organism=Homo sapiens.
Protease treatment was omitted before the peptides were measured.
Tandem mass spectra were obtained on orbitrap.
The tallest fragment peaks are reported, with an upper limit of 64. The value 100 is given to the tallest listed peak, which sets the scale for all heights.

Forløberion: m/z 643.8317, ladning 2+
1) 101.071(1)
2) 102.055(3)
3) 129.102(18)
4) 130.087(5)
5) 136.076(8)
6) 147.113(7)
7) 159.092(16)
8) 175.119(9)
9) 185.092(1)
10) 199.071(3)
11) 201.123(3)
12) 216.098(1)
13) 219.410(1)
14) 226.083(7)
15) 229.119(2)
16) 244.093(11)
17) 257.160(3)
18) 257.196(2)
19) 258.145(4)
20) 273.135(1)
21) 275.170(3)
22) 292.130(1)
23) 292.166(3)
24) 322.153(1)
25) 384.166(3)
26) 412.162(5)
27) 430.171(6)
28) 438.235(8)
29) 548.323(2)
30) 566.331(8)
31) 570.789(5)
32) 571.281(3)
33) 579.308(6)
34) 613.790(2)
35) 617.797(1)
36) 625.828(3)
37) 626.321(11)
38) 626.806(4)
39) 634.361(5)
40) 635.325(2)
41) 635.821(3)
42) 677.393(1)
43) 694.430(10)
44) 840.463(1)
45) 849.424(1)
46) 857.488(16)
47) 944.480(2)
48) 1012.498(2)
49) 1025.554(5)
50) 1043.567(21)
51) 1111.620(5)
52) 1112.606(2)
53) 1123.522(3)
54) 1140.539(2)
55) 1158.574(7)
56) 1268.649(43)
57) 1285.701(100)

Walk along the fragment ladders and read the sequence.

Precursor m/z 643.8317 at 2+ works out to 1285.649 Da neutral mass.

y series, C-terminal end first, starting from the mass of water plus a proton (19.018):
y1 147.113: +128.095 = K
y2 275.170: +128.057 = Q
y3 438.235: +163.065 = Y
y4 566.331: +128.096 = K
y5 694.430: +128.099 = K
y6 857.488: +163.058 = Y
y7 1043.567: +186.079 = W
Step from the last y ion to MH+: 243.09 = perhaps D + Q, or E + N, or G + W (order unknown)

Take a proton (1.007) as the start and read the b series from the N-terminus:
b2 244.093: +243.086 = perhaps D + Q, or E + N, or G + W (order unknown)
b3 430.171: +186.078 = W
b 849.424: +419.253 = an unresolved gap
b 1012.498: +163.074 = Y
b 1140.539: +128.041 = Q
From the last b ion to the whole peptide (MH+ - H2O): 128.11 = K

Putting the steps together: [gap 243.086]WYKKYQK. This is not a full sequence.

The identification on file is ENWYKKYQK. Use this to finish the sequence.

EN weighs 243.086, for the gap of 243.086.
The whole peptide comes to 1285.646 Da, against 1285.649 measured.

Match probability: 0.99
Fragment ions:
- y7, 1043.567
- y1-H2O, 129.102
- y6, 857.488
- immonium W, 159.092
- b2, 244.093
- y5, 694.430
- y4, 566.331
- y3, 438.235
- immonium Y, 136.076
- y1, 147.113
- b2-H2O, 226.083
- b3, 430.171
- y8++, 579.308
- y1-NH3, 130.087
- b3-H2O, 412.162
- y2-NH3, 258.145
- a1, 102.055
- b8-NH3, 1123.522
- y2, 275.170
- y2-H2O, 257.160
- b7, 1012.498
- b8, 1140.539
- precursor-NH3++, 635.325
- y4-H2O, 548.323
- y5-NH3, 677.393
- b6, 849.424
- a2, 216.098
- y6-NH3, 840.463
- immonium Q, 101.071